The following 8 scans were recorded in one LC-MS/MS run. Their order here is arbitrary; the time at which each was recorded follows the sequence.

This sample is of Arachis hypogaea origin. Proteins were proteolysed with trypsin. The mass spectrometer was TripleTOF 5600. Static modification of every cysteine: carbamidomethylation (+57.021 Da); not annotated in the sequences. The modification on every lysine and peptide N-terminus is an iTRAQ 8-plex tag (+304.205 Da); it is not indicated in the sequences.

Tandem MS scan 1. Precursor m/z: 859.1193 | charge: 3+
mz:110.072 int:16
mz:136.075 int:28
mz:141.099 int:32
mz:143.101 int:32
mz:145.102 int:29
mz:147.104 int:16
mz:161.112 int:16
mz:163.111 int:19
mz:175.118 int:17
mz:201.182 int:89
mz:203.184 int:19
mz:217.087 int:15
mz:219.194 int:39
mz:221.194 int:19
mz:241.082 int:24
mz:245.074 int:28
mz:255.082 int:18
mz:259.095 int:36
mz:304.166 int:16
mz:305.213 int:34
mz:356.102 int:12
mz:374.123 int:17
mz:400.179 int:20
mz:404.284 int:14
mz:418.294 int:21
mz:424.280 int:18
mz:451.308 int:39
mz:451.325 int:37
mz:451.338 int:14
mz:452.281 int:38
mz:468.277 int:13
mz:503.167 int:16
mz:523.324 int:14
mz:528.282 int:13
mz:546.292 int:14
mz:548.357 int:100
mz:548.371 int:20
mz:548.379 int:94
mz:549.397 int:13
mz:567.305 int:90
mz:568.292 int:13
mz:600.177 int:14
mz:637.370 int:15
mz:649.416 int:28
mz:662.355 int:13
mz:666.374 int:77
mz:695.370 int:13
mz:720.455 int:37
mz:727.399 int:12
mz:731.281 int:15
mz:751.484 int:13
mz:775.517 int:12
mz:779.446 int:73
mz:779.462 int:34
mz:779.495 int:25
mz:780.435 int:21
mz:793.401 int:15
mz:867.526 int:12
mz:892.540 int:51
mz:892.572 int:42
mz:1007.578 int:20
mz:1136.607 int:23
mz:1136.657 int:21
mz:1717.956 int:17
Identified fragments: 451.33: y1 +K | 548.37: y2 +P | 649.42: y3 +T | 720.46: y4 +A | 867.53: y5 +F | 452.28: b1 +F | 567.31: b2 +D | 666.37: b3 +V | 779.46: b4 +L | 892.54: b5 +L | 1007.58: b6 +N[Deamidated] | 1136.61: b7 +E | 424.28: a1 | 305.21: cleaved tag
Possible identities:
1. FDVLLN[Deamidated]EEEDAQFATPK (99%)
Eluted at 41.8 min

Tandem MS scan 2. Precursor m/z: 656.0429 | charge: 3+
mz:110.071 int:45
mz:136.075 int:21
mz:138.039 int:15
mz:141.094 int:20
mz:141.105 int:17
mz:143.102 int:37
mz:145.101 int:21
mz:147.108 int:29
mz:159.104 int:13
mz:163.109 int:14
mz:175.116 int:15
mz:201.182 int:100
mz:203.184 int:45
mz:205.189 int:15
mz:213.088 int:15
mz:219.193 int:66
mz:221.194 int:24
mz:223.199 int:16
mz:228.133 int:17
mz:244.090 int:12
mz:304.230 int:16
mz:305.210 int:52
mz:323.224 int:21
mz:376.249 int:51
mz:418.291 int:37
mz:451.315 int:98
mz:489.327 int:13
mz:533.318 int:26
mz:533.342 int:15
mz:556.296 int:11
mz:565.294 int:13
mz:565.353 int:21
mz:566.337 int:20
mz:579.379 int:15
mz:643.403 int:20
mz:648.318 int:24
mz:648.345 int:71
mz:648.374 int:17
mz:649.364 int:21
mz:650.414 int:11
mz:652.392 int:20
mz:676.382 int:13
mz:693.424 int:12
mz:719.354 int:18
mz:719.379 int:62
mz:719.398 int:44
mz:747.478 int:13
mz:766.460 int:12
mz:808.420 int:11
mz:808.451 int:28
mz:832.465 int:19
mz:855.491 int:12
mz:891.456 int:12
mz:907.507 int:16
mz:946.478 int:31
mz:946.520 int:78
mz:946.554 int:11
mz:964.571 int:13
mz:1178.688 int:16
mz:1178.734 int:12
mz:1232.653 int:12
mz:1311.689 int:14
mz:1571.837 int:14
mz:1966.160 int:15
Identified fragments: 451.32: y1 +K | 565.35: y2 +N | 693.42: y3 +Q | 808.45: y4 +N[Deamidated] | 907.51: y5 +V | 418.29: b1 +L | 533.32: b2 +D | 648.35: b3 +D | 719.38: b4 +A | 832.47: b5 +I | 946.52: b6 +N | 676.38: y3-NH3 | 305.21: cleaved tag
Possible identities:
1. LDDAINIVN[Deamidated]QNK (95%)
Eluted at 26.1 min

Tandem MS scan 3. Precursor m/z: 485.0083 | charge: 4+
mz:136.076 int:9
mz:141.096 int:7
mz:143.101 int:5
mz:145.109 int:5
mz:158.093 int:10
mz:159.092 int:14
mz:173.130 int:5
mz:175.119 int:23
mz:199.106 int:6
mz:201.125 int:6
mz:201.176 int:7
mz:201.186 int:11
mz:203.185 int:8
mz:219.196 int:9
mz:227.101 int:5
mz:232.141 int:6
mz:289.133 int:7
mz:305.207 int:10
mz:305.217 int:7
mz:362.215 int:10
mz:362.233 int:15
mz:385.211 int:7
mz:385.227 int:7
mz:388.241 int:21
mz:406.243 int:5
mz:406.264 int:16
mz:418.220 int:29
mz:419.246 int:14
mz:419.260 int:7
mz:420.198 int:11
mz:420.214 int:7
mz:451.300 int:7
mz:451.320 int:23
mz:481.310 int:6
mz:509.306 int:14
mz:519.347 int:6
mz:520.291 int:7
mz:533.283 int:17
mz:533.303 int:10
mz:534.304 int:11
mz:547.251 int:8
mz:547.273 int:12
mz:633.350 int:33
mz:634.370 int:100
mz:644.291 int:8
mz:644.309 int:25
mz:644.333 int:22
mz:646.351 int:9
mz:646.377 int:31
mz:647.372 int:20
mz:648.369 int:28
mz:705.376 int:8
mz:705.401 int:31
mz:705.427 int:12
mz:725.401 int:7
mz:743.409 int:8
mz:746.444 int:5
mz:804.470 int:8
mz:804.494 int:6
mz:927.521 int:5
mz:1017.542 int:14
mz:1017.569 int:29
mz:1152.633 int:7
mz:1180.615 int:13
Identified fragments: 175.12: y1 +R | 232.14: y2 +G | 418.22: y3 +W | 547.27: y4 +E | 644.31: y5 +P | 419.26: b1 +N | 633.35: b3 +VD | 746.44: b4 +L | 1017.57: b6 +RD | 1180.62: b7 +Y | 158.09: y1-NH3 | 644.33: y10-NH3(2+) | 1152.63: a7 | 136.08: imm Y | 159.09: imm W
Possible identities:
1. NVDLRDYLPEWGR (99%)
Eluted at 37.6 min

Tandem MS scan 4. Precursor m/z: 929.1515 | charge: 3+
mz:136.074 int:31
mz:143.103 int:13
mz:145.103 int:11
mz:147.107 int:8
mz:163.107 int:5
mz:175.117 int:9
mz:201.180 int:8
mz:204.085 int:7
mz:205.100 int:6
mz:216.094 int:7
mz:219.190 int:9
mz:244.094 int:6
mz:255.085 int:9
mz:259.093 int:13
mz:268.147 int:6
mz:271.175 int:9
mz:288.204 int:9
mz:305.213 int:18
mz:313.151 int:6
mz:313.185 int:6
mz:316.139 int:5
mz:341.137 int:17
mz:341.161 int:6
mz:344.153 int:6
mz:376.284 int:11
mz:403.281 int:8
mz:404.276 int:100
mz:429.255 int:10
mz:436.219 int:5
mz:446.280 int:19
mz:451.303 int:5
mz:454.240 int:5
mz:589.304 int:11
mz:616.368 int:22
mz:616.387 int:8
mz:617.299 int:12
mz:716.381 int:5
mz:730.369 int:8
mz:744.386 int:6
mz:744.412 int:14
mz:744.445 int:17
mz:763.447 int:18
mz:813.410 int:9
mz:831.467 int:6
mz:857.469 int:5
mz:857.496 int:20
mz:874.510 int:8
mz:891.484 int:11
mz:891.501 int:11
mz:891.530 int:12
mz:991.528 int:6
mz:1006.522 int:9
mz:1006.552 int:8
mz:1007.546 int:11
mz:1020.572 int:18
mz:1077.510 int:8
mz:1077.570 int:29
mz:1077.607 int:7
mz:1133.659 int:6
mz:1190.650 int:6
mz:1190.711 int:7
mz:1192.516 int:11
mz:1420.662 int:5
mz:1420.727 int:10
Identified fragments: 175.12: y1 +R | 288.20: y2 +L | 446.28: y4 +GT | 616.39: y6 +GI | 763.45: y7 +F | 891.50: y8 +Q | 1006.52: y9 +D | 1077.57: y10 +A | 1190.65: y11 +L | 1420.73: y13 +DD | 404.28: b1 +V | 616.37: b3 +PN[Deamidated] | 744.41: b4 +Q | 857.50: b5 +L | 1020.57: b6 +Y | 1133.66: b7 +L | 271.18: y2-NH3 | 376.28: a1 | 244.09: internal-N[Deamidated]Q | 136.07: imm Y | 305.21: cleaved tag
Possible identities:
1. VPN[Deamidated]QLYLTMDDLADQFGIGTLR (95%)
Eluted at 59.4 min

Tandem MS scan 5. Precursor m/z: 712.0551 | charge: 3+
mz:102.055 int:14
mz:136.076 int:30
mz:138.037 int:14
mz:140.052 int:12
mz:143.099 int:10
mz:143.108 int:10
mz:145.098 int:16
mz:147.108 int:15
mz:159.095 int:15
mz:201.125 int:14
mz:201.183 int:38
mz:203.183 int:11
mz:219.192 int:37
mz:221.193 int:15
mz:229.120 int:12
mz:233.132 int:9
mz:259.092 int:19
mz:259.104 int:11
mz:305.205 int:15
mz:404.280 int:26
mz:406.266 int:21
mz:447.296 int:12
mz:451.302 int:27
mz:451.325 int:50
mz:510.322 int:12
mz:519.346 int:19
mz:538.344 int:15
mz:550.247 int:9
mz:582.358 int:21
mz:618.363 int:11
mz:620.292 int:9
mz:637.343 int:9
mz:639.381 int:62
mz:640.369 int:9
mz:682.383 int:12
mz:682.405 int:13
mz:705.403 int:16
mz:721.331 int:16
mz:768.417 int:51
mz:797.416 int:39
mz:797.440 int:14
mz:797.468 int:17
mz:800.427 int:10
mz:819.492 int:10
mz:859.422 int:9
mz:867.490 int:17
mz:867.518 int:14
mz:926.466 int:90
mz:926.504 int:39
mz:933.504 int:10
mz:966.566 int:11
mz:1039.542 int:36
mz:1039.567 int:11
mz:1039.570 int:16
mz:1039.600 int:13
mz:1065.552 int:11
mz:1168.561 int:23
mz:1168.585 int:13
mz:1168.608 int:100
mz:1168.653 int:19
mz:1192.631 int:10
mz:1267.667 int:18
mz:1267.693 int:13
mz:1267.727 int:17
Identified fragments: 451.33: y1 +K | 582.36: y2 +M | 639.38: y3 +G | 768.42: y4 +E | 867.49: y5 +V | 966.57: y6 +V | 406.27: b1 +T | 519.35: b2 +L | 682.41: b3 +Y | 797.44: b4 +N[Deamidated] | 926.47: b5 +E | 1039.57: b6 +L | 1168.61: b7 +E | 1267.67: b8 +V | 201.13: internal-EV-CO | 229.12: internal-EV | 102.06: imm E | 136.08: imm Y
Possible identities:
1. TLYN[Deamidated]ELEVVEGMK (99%)
Eluted at 47.1 min

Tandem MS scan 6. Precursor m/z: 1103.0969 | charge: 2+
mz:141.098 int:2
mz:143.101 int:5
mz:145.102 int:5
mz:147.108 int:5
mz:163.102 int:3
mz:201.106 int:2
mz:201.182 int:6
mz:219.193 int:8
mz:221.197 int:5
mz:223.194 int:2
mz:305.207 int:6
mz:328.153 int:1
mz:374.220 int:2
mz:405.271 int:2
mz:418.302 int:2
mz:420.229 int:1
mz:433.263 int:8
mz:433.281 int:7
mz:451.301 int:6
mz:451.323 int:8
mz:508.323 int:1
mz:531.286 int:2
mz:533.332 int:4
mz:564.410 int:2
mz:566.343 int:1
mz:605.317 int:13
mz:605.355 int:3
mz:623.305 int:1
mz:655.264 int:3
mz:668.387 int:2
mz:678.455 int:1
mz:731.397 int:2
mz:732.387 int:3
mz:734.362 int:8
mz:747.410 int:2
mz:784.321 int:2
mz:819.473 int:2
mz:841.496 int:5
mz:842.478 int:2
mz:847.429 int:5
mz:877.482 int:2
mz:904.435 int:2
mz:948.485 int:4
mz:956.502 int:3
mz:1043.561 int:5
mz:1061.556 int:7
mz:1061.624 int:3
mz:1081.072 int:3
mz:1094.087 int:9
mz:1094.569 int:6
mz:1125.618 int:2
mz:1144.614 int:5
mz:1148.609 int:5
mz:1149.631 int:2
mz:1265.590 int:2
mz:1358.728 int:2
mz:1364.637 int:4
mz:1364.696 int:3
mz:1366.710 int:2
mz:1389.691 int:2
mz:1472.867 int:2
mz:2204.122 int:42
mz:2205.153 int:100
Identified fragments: 451.32: y1 +K | 564.41: y2 +I | 678.46: y3 +N | 841.50: y4 +Y | 1144.61: y7 +STD | 1358.73: y9 +TI | 433.26: b1 +Q | 605.32: b3 +GN[Deamidated] | 734.36: b4 +E | 948.49: b6 +IT | 1148.61: b8 +IS | 1364.70: b10 +TD | 1043.56: b7-H2O | 405.27: a1 | 1094.09: precursor-H2O(2+) | 1094.57: precursor-NH3(2+)
Possible identities:
1. QGN[Deamidated]EITISTDYNIK (95%)
Eluted at 21.1 min

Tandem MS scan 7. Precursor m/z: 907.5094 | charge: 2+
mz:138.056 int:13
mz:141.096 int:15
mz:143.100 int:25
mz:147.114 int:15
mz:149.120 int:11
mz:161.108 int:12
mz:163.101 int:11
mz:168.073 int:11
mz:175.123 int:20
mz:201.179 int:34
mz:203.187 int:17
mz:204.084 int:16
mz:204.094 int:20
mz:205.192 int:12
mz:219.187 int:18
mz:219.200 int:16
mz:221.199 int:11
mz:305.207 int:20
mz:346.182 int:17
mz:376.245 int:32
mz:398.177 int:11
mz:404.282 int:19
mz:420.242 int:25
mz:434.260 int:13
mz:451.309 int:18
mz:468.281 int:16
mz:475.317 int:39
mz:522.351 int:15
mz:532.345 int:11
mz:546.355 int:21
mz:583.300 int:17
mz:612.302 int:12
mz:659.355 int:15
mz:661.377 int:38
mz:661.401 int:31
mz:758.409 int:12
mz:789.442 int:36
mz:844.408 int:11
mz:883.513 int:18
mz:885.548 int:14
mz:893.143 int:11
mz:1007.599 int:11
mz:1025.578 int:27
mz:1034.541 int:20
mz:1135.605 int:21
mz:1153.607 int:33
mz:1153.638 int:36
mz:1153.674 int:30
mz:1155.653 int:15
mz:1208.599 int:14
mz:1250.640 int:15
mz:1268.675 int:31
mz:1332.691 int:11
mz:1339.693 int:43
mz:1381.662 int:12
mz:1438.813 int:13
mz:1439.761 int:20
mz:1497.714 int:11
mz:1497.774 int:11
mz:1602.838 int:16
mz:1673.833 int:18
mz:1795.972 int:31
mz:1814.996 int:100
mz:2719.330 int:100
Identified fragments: 346.18: y4 | 659.36: y7 +AIE | 758.41: y8 +V | 1025.58: y11 +PVA | 1153.64: y12 +Q | 1268.68: y13 +N[Deamidated] | 1339.69: y14 +A | 376.25: b1 +A | 475.32: b2 +V | 546.36: b3 +A | 661.38: b4 +N[Deamidated] | 789.44: b5 +Q | 1155.65: b9 | 1135.61: y12-H2O | 1250.64: y13-H2O
Possible identities:
1. AVAN[Deamidated]QPVAVAIEGGGR (99%)
Eluted at 16.9 min

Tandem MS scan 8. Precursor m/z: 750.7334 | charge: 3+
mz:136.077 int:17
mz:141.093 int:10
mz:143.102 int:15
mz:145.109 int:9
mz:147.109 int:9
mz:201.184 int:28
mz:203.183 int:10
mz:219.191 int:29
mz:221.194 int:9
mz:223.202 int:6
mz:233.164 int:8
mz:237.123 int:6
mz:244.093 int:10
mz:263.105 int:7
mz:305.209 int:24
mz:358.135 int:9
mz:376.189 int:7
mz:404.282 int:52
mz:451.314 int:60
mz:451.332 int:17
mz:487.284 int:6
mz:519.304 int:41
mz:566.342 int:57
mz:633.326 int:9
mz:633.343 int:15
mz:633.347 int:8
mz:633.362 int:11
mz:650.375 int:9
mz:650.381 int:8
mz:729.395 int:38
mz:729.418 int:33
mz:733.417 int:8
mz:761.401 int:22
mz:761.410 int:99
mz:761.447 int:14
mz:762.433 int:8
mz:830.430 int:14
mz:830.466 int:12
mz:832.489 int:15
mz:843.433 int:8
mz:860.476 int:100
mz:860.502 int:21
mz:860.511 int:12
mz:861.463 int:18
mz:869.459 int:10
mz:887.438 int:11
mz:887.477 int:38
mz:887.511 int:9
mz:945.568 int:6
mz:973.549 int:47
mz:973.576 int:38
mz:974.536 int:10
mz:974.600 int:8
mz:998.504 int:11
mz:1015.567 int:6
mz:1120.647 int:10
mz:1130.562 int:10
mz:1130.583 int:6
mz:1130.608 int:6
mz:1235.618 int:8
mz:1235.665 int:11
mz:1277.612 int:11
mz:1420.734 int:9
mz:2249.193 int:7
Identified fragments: 451.31: y1 +K | 566.34: y2 +D | 729.42: y3 +Y | 830.47: y4 +T | 887.48: y5 +G | 1130.56: y7 +DQ | 1277.61: y8 +F | 404.28: b1 +V | 519.30: b2 +N[Deamidated] | 633.35: b3 +N | 761.41: b4 +Q | 860.48: b5 +V | 973.55: b6 +L | 1120.65: b7 +F | 1235.67: b8 +D | 1420.73: b10 +QG | 869.46: y5-H2O | 998.50: y6-NH3 | 733.42: a4 | 945.57: a6 | 244.09: internal-DQ | 358.14: internal-N[Deamidated]NQ | 376.19: internal-LFD | 136.08: imm Y
Possible identities:
1. VN[Deamidated]NQVLFDQGTYDK (95%)
Eluted at 21.8 min